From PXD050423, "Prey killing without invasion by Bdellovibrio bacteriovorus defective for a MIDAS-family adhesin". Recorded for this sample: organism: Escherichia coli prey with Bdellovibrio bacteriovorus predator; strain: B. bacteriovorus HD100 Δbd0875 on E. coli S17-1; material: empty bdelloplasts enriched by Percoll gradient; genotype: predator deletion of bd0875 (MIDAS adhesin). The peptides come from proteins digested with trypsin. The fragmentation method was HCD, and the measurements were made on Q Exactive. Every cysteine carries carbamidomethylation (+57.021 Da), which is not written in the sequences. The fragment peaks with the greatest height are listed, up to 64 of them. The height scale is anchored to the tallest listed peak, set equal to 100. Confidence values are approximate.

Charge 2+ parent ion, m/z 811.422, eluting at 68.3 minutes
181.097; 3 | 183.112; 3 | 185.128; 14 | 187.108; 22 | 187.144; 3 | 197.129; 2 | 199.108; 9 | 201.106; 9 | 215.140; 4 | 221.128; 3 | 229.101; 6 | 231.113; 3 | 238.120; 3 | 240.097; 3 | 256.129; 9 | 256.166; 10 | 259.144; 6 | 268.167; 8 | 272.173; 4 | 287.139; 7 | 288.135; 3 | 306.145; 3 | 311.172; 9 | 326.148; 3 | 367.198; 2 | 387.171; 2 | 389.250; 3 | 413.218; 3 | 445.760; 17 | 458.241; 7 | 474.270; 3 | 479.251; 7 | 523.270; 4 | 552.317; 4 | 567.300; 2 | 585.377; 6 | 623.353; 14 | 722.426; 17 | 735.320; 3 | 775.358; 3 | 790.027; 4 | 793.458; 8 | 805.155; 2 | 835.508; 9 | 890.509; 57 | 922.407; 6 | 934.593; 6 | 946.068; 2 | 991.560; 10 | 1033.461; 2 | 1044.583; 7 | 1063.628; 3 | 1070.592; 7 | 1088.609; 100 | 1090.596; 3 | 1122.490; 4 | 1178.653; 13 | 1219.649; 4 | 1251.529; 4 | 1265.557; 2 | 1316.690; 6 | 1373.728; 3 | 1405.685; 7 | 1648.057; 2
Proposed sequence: FTGPMPTPAVAYLTR
Posterior probability: 99%
Modified residues: none
Cleavages seen: 11 of 14
Neutral mass: 1620.829 Da
Order not fixed by the main ion series: F1-T2, L13-R15
Peak annotations:
internal-PT-H2O: 181.097
internal-LT-CO: 187.144
internal-LT-H2O: 197.129
internal-PT: 199.108
internal-PM-CO: 201.106
internal-LT: 215.140
a2: 221.128
internal-PM: 229.101
b2-H2O: 231.113
internal-TGP-H2O: 238.120
internal-TGP: 256.129
y2-NH3: 259.144
internal-PAV: 268.167
b3-H2O: 288.135
b3: 306.145
internal-PTPA: 367.198
internal-TGPM: 387.171
y3: 389.250
y8^2: 445.760
y4: 552.317
y5: 623.353
y6: 722.426
y7: 793.458
y8: 890.509
y9: 991.560
y10-H2O: 1070.592
y10: 1088.609
y11: 1219.649
y12: 1316.690
y13: 1373.728